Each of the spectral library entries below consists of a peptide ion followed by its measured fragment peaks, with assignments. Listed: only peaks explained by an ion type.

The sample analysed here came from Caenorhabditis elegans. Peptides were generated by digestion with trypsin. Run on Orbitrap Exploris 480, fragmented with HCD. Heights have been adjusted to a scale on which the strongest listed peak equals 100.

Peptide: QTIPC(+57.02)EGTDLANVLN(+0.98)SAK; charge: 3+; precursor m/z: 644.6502
129.101	12 (y1-H2O)
147.112	19 (y1)
186.087	12 (int(AN))
186.123	18 (int(NV-CO))
201.123	14 (y2-NH3)
212.102	24 (b2-H2O)
214.119	9 (int(NV))
218.149	16 (y2)
230.114	30 (b2)
256.091	14 (int(GTD-H2O))
258.089	24 (int(PC(+57.02)))
274.101	10 (int(GTD))
305.180	49 (y3)
325.186	43 (b3-H2O)
343.195	24 (b3)
387.132	24 (int(PC(+57.02)E))
420.207	88 (y4)
533.290	100 (y5)
600.279	15 (b5)
632.357	34 (y6)
660.226	99 (int(PC(+57.02)EGTD))
746.401	89 (y7)
786.362	10 (y15-H2O^2+)
800.416	16 (y8-NH3)
817.438	80 (y8)
930.519	13 (y9)
984.402	22 (b9-H2O)
1002.412	50 (b9)
1045.550	13 (y10)
Confidence: 0.99

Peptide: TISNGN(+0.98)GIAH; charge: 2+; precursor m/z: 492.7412
156.076	19 (y1)
187.143	100 (a2)
202.081	3 (int(SN))
215.138	17 (b2)
227.113	12 (y2)
340.197	3 (y3)
397.218	8 (y4)
512.243	3 (y5)
569.260	10 (y6)
683.302	4 (y7)
752.328	3 (y8-H2O)
753.318	6 (y8-NH3)
770.337	29 (y8)
Confidence: 0.99